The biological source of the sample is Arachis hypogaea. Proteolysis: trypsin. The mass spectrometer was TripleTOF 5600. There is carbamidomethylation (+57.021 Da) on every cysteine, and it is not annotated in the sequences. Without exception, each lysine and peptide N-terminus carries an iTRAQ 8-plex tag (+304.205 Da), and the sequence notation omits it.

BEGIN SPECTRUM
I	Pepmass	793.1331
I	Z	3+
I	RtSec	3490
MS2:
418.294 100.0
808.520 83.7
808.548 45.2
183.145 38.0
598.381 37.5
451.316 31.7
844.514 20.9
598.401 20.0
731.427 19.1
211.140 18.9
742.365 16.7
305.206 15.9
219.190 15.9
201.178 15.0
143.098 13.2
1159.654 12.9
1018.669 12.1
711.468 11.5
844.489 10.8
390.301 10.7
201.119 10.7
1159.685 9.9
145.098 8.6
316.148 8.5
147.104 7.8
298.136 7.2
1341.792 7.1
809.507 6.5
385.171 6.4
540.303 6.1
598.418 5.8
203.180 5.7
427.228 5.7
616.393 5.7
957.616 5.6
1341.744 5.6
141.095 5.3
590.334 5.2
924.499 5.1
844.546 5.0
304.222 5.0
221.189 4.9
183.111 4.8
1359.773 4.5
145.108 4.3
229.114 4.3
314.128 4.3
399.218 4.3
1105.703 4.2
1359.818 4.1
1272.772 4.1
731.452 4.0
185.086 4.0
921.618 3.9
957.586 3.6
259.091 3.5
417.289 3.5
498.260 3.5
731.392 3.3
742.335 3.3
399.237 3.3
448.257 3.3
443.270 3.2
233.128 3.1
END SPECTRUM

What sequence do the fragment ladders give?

The 3+ precursor ion, m/z 793.1331, has neutral mass 2376.377 Da.

From a start of water plus a proton (19.018), the y ions read from the C-terminal end:
y1 451.316: +432.298 = K(+304.21)
y2 598.381: +147.065 = F
y3 711.468: +113.087 = L/I
y4 808.520: +97.052 = P
y5 921.618: +113.098 = L/I
y6 1018.669: +97.051 = P
y7 1105.703: +87.034 = S
Interval from the last y ion to the full peptide (MH+): 1271.68 = an open gap

Starting from a proton (1.007), the b series reads from the N-terminus:
b1 418.294: +417.287 = L/I with the terminal +304.21
b3 616.393: +198.099 = a gap consistent with P + T
b4 731.427: +115.034 = maybe D
b5 844.514: +113.087 = L/I
b6 957.586: +113.072 = L/I
b8 1159.654: +202.068 = a gap consistent with A + M, or D + S
b10 1359.773: +200.119 = a gap consistent with L/I + S, or T + V

The complement of y 1105.703 lies 113.04 from b 1159.654: L/I

That gives L[gap 198.099][gap 115.034]LL[gap 202.068]LSPLPLFK; these steps do not settle the rest. Leu and Ile weigh the same, so both are written L.

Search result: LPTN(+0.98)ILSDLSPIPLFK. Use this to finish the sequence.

- PT: calculated 198.100, observed 198.099
- N(+0.98): calculated 115.027, observed 115.034
- SD: calculated 202.059, observed 202.068
The peptide's calculated mass is 2376.413 Da.

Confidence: high, 99%
Peak labels: 316.148: int LSD, 390.301: a1, 418.294: b1, 451.316: y1, 540.303: int PTN(+0.98)IL, 598.381: y2, 616.393: b3, 711.468: y3, 731.427: b4, 808.520: y4, 844.514: b5, 921.618: y5, 957.586: b6, 1018.669: y6, 1105.703: y7, 1159.654: b8, 1341.744: b10-18, 1359.773: b10